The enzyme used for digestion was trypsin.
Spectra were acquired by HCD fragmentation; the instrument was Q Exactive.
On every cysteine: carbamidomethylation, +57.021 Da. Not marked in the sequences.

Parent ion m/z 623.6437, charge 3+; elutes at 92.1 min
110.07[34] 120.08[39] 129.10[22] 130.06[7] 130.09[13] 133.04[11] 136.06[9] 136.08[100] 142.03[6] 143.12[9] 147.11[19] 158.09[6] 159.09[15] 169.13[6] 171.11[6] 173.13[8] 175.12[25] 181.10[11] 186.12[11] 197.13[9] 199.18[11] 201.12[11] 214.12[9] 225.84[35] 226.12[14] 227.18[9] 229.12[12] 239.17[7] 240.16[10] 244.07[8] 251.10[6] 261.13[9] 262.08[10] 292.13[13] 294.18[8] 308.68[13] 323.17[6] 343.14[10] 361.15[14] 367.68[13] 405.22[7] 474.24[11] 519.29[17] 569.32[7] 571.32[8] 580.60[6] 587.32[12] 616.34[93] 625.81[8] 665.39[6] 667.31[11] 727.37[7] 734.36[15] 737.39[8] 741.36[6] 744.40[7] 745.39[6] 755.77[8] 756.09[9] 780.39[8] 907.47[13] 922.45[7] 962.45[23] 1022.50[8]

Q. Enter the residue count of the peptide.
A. Length: 15 residues.

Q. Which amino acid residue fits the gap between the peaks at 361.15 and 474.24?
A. A residue mass of 113.08, that of leucine or isoleucine (L/I), matches the observed gap of 113.09.

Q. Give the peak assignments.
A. 147.11 -> y1 +K | 294.18 -> y2 +F | 519.29 -> y4 +PQ | 616.34 -> y5 +P | 308.68 -> y5(2+) | 744.40 -> y6 +Q | 907.47 -> y7 +Y | 1022.50 -> y8 +D | 262.08 -> b2 +CT | 361.15 -> b3 +V | 474.24 -> b4 +L | 587.32 -> b5 +L | 734.36 -> b6 +M[+15.9949] | 962.45 -> b8 +LD | 129.10 -> y1-H2O | 130.09 -> y1-NH3 | 405.22 -> y3-NH3 | 727.37 -> y6-NH3 | 244.07 -> b2-H2O | 343.14 -> b3-H2O | 569.32 -> b5-H2O | 133.04 -> a1 | 173.13 -> int TV-CO | 199.18 -> int LL-CO | 201.12 -> int TV | 226.12 -> int QP | 227.18 -> int LL | 229.12 -> int LD | 261.13 -> int LM[+15.9949] | 292.13 -> int YQ | 323.17 -> int QPP | 120.08 -> immonium F | 136.08 -> immonium Y

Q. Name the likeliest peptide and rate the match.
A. CTVLLM[+15.9949]LDYQPPQFK
Match probability: 99%

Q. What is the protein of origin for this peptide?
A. SWI/SNF-related matrix-associated actin-dependent regulator of chromatin subfamily D member 1 (SMARCD1, Q96GM5), residues 282 to 296.

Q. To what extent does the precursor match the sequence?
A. The theoretical m/z is 623.6477, which gives an error of -6.4 ppm.